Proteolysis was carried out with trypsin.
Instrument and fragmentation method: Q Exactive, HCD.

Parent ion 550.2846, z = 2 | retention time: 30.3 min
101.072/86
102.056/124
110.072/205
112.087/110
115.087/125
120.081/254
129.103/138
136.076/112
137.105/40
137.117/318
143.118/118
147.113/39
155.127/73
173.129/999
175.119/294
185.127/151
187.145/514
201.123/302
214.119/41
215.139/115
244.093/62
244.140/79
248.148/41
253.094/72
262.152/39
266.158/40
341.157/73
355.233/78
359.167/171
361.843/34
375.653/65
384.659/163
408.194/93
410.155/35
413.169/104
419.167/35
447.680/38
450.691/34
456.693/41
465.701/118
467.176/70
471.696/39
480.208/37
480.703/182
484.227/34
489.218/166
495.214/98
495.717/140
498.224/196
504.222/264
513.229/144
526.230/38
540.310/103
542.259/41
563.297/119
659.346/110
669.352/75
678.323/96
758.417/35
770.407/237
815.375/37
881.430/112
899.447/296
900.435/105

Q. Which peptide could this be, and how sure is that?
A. SLETENAGLR[Label:13C(6)15N(4)]
Probability: 99%

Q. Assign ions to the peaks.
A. y1 185.127 | y3 355.233 | y5 540.310 | y6 669.352 | y7 770.407 | y8 899.447 | b2 201.123 | y8-H2O 881.430 | a2 173.129 | imm. E 102.056